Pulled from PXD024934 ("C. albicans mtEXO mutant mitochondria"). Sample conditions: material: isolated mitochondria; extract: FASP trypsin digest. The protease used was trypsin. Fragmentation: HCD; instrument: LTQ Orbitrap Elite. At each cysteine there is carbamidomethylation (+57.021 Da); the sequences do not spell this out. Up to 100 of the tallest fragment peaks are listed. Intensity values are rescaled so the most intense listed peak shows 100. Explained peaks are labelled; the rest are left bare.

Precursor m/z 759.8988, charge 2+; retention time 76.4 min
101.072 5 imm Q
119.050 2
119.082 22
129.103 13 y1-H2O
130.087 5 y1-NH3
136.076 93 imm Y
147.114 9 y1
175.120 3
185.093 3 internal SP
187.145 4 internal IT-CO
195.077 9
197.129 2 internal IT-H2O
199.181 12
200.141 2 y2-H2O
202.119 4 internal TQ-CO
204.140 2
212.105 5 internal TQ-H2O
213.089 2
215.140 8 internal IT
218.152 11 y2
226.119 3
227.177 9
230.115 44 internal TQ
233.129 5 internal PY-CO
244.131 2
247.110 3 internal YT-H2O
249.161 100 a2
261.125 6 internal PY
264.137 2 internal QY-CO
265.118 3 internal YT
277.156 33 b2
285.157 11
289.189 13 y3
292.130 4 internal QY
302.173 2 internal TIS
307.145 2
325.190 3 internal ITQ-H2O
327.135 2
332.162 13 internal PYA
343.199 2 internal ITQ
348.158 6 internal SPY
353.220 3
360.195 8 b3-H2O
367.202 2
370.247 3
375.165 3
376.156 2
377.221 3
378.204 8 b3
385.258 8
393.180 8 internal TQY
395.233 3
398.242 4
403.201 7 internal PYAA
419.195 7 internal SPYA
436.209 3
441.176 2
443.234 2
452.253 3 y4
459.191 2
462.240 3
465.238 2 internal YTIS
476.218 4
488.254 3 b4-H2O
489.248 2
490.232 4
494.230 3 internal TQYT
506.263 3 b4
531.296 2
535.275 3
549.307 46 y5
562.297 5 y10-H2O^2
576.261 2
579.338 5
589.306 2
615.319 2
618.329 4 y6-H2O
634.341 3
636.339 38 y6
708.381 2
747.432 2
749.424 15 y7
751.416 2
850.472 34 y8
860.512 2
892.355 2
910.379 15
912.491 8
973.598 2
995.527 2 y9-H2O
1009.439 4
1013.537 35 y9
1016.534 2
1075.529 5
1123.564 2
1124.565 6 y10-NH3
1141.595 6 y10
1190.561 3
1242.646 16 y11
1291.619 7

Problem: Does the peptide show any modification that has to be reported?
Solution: None to report.

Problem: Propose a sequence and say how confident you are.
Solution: YITQYTISPYAAK
Match confidence: 99%